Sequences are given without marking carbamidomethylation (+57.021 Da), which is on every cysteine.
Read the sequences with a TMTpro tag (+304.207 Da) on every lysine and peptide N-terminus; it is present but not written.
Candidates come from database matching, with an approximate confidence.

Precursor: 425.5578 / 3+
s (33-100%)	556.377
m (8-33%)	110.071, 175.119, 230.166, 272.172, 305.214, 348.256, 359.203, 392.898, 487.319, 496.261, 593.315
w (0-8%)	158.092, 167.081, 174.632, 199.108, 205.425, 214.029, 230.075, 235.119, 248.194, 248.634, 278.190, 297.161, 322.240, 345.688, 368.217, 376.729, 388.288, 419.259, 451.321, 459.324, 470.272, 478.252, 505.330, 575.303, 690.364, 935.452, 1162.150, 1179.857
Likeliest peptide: LS(+79.97)PPHSPR
ID confidence: confident, 99%
Elemental formula: C47[13C]7H89N14[15N]2O17P
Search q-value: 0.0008
Observed mass: 1273.652 Da
Labelled peaks:
| m/z | ion |
|---|---|
| 110.071 | imm(H) |
| 158.092 | y1-NH3 |
| 175.119 | y1 |
| 248.634 | y4++ |
| 272.172 | y2 |
| 297.161 | y5++ |
| 305.214 | tag ion |
| 345.688 | y6++ |
| 359.203 | y3 |
| 392.898 | precursor-H3PO4+++ |
| 478.252 | y4-H2O |
| 487.319 | b2-H3PO4 |
| 496.261 | y4 |
| 575.303 | y5-H2O |
| 593.315 | y5 |
| 690.364 | y6 |

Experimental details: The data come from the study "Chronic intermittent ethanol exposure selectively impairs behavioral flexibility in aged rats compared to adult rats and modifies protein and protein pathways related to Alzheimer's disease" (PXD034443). Organism of origin: Rattus norvegicus. Sample details: material: hippocampus; time: aged (70 weeks old at start); extract: phosphopeptide enrichment; tmt mix: ethanol gavage and water gavage rats; fraction: 4. Enzyme used for proteolysis: trypsin. The peptides were measured on Q Exactive HF.